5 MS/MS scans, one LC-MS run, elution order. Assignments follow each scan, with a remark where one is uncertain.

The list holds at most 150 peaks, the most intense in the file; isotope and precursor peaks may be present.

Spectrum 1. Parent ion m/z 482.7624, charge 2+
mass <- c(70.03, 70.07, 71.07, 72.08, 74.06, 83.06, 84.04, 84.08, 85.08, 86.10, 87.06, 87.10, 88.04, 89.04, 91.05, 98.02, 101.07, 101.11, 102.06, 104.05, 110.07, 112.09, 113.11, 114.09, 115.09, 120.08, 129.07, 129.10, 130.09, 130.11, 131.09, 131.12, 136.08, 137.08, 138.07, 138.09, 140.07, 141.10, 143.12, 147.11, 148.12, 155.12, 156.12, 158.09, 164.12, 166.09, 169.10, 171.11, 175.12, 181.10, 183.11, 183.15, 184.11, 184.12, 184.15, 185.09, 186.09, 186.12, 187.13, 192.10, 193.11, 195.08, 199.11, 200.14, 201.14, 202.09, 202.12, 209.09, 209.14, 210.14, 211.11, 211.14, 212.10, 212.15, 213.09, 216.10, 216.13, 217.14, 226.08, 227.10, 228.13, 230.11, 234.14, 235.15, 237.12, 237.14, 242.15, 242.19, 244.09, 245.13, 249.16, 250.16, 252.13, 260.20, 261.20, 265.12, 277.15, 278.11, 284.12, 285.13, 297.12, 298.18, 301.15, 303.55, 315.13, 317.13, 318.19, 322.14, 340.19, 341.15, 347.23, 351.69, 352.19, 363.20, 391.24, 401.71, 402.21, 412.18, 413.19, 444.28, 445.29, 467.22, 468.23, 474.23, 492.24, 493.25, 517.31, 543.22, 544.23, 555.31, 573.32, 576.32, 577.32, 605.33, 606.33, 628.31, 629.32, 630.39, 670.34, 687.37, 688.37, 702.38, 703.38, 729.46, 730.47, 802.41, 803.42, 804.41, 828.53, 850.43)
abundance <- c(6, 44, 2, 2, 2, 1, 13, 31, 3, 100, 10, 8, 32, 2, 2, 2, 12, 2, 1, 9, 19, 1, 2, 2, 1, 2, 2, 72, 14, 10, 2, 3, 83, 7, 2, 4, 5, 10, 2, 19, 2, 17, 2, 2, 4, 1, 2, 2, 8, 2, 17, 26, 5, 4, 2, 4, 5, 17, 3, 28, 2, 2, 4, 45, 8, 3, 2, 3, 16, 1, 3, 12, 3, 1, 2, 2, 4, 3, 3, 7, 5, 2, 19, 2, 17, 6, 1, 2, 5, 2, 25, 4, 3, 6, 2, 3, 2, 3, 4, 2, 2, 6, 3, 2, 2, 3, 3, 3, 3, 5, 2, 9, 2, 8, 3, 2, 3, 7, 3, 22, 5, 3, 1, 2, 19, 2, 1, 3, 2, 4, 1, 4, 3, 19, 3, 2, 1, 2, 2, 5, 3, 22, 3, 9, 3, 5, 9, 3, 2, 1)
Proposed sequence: LYNEPISK with an M+1 precursor
Confidence: 0.70
Lower-ranked matches: nothing close
Annotation:
ion	m/z
imm. P	70.07
imm. P isotope	71.07
imm. E-H2O	84.04
imm. K-NH3	84.08
imm. K-NH3 isotope	85.08
imm. L/I	86.10
imm. N	87.06
imm. L/I isotope	87.10
imm. K	101.11
imm. E	102.06
y1-H2O	129.10
y1-NH3	130.09
y1-H2O isotope	130.11
y1-NH3 isotope	131.09
imm. Y	136.08
imm. Y isotope	137.08
y1	147.11
y1 isotope	148.12
y2-H2O	216.13
y2	234.14
y2 isotope	235.15
a2	249.16
a2 isotope	250.16
b2	277.15
int(PIS)	298.18
int(EPI)	340.19
int(NEP)	341.15
y3	347.23
a3	363.20
y4	444.28
y4 isotope	445.29
y5-H2O	555.31
y5	573.32
y6-NH3	670.34
y6	687.37
y6 isotope	688.37
y7	850.43

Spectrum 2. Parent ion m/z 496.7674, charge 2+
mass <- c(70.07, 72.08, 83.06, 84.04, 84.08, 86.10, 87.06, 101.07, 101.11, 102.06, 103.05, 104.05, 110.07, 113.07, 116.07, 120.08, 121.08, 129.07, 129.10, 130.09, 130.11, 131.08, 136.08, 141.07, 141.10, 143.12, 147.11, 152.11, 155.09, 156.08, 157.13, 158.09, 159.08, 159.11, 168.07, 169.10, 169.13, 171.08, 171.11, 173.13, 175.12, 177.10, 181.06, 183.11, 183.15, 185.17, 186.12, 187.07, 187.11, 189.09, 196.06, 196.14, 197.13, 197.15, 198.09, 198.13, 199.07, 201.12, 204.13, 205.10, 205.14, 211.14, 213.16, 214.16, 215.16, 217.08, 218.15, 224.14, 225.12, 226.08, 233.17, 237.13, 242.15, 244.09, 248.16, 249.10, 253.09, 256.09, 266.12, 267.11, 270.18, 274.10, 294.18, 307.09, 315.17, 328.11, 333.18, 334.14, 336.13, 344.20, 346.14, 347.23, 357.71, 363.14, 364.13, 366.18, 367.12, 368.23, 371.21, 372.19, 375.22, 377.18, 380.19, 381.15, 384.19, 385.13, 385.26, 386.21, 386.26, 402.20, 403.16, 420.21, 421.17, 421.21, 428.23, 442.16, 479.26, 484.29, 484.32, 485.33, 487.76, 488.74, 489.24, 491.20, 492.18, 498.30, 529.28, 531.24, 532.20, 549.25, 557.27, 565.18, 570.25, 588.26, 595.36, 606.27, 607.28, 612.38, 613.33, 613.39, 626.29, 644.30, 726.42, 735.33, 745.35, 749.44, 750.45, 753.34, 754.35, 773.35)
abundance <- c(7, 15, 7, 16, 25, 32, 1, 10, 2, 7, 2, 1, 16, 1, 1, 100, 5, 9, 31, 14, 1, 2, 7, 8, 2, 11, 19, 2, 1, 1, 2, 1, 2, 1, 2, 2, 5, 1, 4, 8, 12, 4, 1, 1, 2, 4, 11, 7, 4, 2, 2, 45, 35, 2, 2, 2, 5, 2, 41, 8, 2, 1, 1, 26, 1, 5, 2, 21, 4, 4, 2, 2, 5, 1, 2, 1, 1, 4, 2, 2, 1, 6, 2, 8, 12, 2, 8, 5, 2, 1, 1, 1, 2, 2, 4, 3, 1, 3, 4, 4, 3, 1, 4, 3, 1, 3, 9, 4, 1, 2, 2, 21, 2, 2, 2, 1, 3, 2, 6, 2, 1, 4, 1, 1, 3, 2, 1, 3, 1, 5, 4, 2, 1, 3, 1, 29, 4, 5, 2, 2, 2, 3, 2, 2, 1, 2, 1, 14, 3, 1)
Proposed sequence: QDHQVPIR
Confidence: 0.75
Lower-ranked matches: nothing close
Annotation:
ion	m/z
imm. P	70.07
imm. V	72.08
imm. Q-NH3	84.04
imm. L/I	86.10
a1	101.07
imm. H	110.07
y1-NH3	158.09
y1	175.12
b2-H2O	226.08
b2	244.09
b3-H2O	363.14
b3-NH3	364.13
y3-NH3	368.23
y6++	375.22
b3	381.15
y3	385.26
y3 isotope	386.26
y4	484.32
y4 isotope	485.33
p-H2O++	487.76
b4-H2O	491.20
b4-NH3	492.18
y5-NH3	595.36
y5	612.38
y5 isotope	613.39
y6	749.44
y6 isotope	750.45

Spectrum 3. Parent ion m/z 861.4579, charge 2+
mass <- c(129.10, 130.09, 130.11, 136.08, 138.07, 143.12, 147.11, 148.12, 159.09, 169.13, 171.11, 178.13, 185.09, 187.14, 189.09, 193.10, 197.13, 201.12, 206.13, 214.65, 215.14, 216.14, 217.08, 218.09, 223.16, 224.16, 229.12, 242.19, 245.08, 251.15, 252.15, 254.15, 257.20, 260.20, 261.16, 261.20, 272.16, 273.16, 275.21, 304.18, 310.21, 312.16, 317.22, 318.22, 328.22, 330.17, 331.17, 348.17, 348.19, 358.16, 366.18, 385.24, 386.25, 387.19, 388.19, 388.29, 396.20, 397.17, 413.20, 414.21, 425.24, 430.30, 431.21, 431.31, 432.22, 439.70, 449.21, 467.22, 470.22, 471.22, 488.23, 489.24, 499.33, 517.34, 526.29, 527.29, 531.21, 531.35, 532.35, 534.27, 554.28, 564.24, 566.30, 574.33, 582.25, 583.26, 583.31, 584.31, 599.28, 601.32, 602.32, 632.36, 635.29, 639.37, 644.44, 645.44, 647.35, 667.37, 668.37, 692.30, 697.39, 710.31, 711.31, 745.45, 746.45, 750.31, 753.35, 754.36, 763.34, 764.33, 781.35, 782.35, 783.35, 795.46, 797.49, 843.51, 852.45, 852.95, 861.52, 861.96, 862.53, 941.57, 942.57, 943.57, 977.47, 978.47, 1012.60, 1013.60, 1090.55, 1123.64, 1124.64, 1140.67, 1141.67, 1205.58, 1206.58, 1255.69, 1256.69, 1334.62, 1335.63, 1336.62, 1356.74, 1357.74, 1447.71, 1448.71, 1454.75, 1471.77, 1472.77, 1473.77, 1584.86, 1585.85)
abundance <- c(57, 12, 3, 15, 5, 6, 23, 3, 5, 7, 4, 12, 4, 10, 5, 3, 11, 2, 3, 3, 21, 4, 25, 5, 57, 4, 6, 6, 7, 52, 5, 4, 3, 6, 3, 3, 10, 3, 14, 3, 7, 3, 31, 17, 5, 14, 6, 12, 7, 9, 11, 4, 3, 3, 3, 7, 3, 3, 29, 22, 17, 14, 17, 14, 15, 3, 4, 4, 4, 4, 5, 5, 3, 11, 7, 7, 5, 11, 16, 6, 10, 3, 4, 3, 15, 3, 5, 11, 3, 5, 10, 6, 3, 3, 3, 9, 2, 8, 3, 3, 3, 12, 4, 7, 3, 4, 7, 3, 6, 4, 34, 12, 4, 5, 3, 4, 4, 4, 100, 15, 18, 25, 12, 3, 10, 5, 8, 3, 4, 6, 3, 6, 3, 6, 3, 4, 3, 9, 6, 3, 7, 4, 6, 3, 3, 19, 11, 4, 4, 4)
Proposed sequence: HLDTDQAPVLDELKK
Confidence: 0.99
Lower-ranked matches: nothing close
Annotation:
ion	m/z
y1-H2O	129.10
y1-NH3	130.09
y1-H2O isotope	130.11
y1	147.11
y1 isotope	148.12
int(PV-CO)	169.13
int(DT-CO)	189.09
int(PV)	197.13
int(LD-CO)	201.12
int(DT)	217.08
int(DT) isotope	218.09
a2	223.16
a2 isotope	224.16
int(LD)	229.12
int(LK)	242.19
int(DE)	245.08
b2	251.15
b2 isotope	252.15
y2-H2O	257.20
y2	275.21
int(PVL)	310.21
int(LDT-H2O)	312.16
int(LDT)	330.17
int(LDT) isotope	331.17
b3-H2O	348.17
int(LDE)	358.16
b3	366.18
y3	388.29
int(PVLD)	425.24
b8++	439.70
b4-H2O	449.21
b4	467.22
b9++	489.24
y4	517.34
int(PVLDE)	554.28
b5-H2O	564.24
b5	582.25
b5 isotope	583.26
y5	632.36
int(PVLDEL)	667.37
int(PVLDEL) isotope	668.37
b6-H2O	692.30
b6	710.31
b6 isotope	711.31
y6	745.45
y6 isotope	746.45
a7	753.35
a7 isotope	754.36
b7-H2O	763.34
b7	781.35
b7 isotope	782.35
b7 2nd isotope	783.35
p-H2O++	852.45
p-H2O++ isotope	852.95
y8	941.57
y8 isotope	942.57
y8 2nd isotope	943.57
b9	977.47
b9 isotope	978.47
y9	1012.60
y9 isotope	1013.60
b10	1090.55
y10-NH3	1123.64
y10-NH3 isotope	1124.64
y10	1140.67
y10 isotope	1141.67
b11	1205.58
b11 isotope	1206.58
y11	1255.69
y11 isotope	1256.69
b12	1334.62
b12 isotope	1335.63
y12	1356.74
y12 isotope	1357.74
b13	1447.71
b13 isotope	1448.71
y13-NH3	1454.75
y13	1471.77
y13 isotope	1472.77
y13 2nd isotope	1473.77
y14	1584.86
y14 isotope	1585.85

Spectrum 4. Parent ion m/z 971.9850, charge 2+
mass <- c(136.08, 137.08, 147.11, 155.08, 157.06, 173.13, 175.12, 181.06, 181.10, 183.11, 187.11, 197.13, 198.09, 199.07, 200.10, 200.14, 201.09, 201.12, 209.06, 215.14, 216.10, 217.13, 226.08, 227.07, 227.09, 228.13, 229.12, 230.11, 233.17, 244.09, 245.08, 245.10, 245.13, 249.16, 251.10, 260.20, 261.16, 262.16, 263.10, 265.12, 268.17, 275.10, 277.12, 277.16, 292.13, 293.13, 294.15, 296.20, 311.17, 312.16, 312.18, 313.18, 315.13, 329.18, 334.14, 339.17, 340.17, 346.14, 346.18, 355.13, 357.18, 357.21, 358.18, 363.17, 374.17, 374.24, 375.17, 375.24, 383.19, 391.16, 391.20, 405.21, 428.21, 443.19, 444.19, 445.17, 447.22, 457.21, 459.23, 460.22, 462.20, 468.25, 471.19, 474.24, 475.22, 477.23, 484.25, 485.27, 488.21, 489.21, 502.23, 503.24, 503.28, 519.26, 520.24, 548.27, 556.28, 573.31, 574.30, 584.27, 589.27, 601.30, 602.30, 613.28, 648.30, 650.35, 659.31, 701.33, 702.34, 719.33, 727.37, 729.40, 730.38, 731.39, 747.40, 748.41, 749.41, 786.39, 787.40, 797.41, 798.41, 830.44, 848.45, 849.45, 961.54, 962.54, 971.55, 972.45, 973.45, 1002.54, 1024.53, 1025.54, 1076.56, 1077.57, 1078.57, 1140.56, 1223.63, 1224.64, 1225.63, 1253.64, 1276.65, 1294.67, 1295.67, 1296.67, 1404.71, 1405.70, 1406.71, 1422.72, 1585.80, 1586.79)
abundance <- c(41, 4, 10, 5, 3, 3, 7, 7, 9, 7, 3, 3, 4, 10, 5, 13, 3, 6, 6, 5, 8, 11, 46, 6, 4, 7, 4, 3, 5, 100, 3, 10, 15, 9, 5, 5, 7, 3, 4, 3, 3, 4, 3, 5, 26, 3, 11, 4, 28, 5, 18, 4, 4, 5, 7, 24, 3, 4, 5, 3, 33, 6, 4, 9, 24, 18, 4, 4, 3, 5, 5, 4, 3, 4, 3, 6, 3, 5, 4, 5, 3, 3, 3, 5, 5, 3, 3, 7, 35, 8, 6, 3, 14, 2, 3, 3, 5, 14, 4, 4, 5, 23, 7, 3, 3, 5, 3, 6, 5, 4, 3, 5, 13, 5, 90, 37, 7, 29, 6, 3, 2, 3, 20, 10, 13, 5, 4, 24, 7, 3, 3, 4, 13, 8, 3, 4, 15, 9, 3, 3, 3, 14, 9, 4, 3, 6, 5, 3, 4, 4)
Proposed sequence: ENIYQAFDLTPFENIK with an M+1 precursor
Confidence: 0.99
Lower-ranked matches: nothing close
Annotation:
ion	m/z
imm. Y	136.08
imm. Y isotope	137.08
y1	147.11
int(LT-H2O)	197.13
int(QA)	200.10
int(NI-CO)	200.14
int(DL-CO)	201.12
int(LT)	215.14
a2	216.10
int(PF-CO)	217.13
b2-H2O	226.08
b2-NH3	227.07
b2-H2O isotope	227.09
int(NI)	228.13
int(DL)	229.12
b2	244.09
b2 isotope	245.10
int(PF)	245.13
int(IY-CO)	249.16
y2	260.20
int(FD)	263.10
int(FE)	277.12
int(IY)	277.16
int(YQ)	292.13
int(YQ) isotope	293.13
a3	329.18
int(AFD)	334.14
b3-H2O	339.17
b3-H2O isotope	340.17
int(TPF)	346.18
b3	357.18
y3-NH3	357.21
b3 isotope	358.18
int(YQA)	363.17
int(PFE)	374.17
y3	374.24
int(PFE) isotope	375.17
y3 isotope	375.24
int(FEN)	391.16
int(NIY)	391.20
int(IYQ)	405.21
int(AFDL)	447.22
int(QAFD)	462.20
int(TPFE)	475.22
int(FDLT)	477.23
y4-H2O	485.27
int(PFEN)	488.21
int(PFEN) isotope	489.21
b4-H2O	502.23
b4-H2O isotope	503.24
y4	503.28
int(NIYQ)	519.26
b4	520.24
int(PFENI)	601.30
int(PFENI) isotope	602.30
b5	648.30
y5	650.35
b6-H2O	701.33
b6	719.33
y6-H2O	729.40
y6-NH3	730.38
y6-NH3 isotope	731.39
y6	747.40
y6 isotope	748.41
y6 2nd isotope	749.41
y7-H2O	830.44
y7	848.45
y7 isotope	849.45
y8	961.54
y8 isotope	962.54
y9	1076.56
y9 isotope	1077.57
y9 2nd isotope	1078.57
y10	1223.63
y10 isotope	1224.64
y10 2nd isotope	1225.63
y11	1294.67
y11 isotope	1295.67
y11 2nd isotope	1296.67
y12-H2O	1404.71
y12-NH3	1405.70
y12-NH3 isotope	1406.71
y12	1422.72
y13	1585.80

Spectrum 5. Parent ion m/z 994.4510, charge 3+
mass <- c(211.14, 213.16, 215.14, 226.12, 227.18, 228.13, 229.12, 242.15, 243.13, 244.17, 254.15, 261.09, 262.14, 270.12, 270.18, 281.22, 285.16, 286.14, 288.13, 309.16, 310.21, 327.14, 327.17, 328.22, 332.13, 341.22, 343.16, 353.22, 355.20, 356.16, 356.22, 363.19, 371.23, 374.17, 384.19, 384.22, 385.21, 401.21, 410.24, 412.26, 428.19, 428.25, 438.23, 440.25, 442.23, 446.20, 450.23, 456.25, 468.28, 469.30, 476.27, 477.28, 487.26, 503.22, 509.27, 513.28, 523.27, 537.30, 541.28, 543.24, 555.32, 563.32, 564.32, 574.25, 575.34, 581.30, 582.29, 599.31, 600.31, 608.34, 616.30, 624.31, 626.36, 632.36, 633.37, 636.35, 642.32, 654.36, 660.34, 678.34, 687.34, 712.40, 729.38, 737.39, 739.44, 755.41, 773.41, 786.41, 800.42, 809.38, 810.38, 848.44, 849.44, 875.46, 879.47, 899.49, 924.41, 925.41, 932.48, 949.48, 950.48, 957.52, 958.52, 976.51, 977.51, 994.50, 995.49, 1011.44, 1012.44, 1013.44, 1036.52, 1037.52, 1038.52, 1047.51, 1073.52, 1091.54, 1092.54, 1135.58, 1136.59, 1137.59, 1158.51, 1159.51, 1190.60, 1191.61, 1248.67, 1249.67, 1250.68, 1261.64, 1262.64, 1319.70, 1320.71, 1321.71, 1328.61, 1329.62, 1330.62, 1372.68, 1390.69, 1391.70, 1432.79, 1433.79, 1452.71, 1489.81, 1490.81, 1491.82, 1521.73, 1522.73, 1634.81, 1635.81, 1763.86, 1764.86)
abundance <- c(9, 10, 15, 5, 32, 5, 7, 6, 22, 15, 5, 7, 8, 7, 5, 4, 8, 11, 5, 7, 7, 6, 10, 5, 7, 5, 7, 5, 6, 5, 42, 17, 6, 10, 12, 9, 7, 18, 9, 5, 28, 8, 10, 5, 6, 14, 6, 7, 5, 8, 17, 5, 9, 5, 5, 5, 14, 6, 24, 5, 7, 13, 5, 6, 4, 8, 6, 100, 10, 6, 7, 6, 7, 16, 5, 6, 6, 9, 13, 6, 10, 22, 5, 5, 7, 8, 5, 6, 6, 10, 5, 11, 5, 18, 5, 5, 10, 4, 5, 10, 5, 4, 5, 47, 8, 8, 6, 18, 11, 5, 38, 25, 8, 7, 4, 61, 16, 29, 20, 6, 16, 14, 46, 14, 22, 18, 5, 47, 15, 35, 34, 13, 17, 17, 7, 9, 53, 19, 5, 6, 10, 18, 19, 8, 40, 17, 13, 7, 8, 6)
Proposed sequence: VETSTLGEESENDFIGLFSDMDLSSTR with an M+2 precursor
Confidence: 0.60
Lower-ranked matches: VETSTLGEESEN(deam)DFIGLFSDMDLSSTR with an M+1 precursor, 0.30
Annotation, assuming the first:
ion	m/z
b2	229.12
y4	450.23
y5	563.32
y5 isotope	564.32
y6	678.34
y7	809.38
y7 isotope	810.38
y8	924.41
y8 isotope	925.41
y9	1011.44
y9 isotope	1012.44
y9 2nd isotope	1013.44
y10	1158.51
y10 isotope	1159.51
y12	1328.61
y12 isotope	1329.62
y12 2nd isotope	1330.62

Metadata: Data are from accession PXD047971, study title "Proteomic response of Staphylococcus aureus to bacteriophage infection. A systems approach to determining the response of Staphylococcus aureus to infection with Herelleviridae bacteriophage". The sample derives from Staphylococcus aureus. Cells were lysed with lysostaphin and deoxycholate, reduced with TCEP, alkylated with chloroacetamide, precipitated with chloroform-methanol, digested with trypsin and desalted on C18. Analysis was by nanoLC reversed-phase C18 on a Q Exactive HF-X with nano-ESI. Recorded for this sample: strain: SA191REV (sequence type 239); material: cells; medium: LB. The protein sample was treated with trypsin for digestion.